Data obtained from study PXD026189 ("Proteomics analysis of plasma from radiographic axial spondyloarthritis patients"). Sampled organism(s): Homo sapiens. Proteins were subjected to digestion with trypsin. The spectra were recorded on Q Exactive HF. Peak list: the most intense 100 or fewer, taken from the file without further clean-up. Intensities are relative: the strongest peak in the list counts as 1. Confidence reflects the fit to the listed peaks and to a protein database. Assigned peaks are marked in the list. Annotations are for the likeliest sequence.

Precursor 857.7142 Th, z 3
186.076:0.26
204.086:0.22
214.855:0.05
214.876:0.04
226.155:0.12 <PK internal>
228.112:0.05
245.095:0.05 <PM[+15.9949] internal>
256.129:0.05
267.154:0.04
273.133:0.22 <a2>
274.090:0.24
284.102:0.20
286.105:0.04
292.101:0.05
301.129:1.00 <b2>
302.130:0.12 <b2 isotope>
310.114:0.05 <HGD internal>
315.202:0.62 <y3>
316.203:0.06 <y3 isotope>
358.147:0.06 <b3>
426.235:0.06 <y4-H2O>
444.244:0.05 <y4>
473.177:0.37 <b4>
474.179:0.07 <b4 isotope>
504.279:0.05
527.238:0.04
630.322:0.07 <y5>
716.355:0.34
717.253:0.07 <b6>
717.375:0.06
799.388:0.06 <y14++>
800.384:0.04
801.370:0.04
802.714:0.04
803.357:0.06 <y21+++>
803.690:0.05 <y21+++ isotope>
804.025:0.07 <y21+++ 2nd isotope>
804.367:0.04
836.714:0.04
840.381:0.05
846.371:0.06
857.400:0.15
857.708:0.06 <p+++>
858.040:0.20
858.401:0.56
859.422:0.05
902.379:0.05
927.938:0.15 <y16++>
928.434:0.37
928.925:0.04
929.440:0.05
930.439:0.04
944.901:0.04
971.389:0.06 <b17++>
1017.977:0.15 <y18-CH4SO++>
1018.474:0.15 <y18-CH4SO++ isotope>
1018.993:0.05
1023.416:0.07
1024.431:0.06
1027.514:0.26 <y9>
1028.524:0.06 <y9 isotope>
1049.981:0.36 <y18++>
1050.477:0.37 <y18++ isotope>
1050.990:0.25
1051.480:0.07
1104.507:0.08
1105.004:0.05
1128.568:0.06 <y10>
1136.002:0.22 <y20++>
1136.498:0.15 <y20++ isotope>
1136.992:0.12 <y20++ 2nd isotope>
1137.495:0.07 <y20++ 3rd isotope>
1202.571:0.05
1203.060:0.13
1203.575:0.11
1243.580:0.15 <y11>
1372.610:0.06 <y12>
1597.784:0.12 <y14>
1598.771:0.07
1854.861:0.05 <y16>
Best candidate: YHGDPM[+15.9949]PC[+57.0215]PKEDTPNSVWEPAK
Match confidence: confident
PTMs: oxidation on M6 and carbamidomethylation on C8
Molecular formula: C112H163N29O37S2
Calculated mass: 2570.1206 Da
Precursor error: +0.1 ppm
Cleavages seen: 13 of 21
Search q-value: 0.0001
Protein match: Complement C1s subcomponent (C1S, P09871)
Measured neutral mass: 2570.121 Da